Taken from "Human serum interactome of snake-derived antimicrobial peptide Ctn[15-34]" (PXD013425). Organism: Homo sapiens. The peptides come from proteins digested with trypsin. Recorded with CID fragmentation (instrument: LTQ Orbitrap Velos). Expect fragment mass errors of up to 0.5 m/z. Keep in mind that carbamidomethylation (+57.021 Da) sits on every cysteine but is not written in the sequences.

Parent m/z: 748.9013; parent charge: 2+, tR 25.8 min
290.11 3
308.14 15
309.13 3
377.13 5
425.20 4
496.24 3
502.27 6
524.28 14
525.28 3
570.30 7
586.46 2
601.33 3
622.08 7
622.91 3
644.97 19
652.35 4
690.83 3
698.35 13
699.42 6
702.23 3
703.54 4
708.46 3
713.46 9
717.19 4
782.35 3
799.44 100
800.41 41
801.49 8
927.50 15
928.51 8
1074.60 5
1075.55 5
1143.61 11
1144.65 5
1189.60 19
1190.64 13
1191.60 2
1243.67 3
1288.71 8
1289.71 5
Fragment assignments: y4+ at 502.27; y5+ at 601.33; y6+ at 702.23; y7+ at 799.44; y8+ at 927.50; y9+ at 1074.60; y10+ at 1189.60; y11+ at 1288.71; y11++ at 644.97; y12++ at 713.46; b3+ at 308.14; b5+ at 570.30; b6+ at 698.35; y7-NH3+ at 782.35; b3-H2O+ at 290.11; b6+ M+1 at 699.42; y7+ M+1 at 800.41; y8+ M+1 at 928.51; y10+ M+1 at 1190.64; y11+ M+1 at 1289.71
Top hit: AHVS[+27.9949]FKPTVAQQR
Conf.: 0.90
Modifications: formylation on S4; Intensity explained: 76%; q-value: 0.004; Source protein: Inter-alpha-trypsin inhibitor heavy chain H2 (ITIH2, P19823); Residues: 247-259; Residues the ladder does not order: A10-R13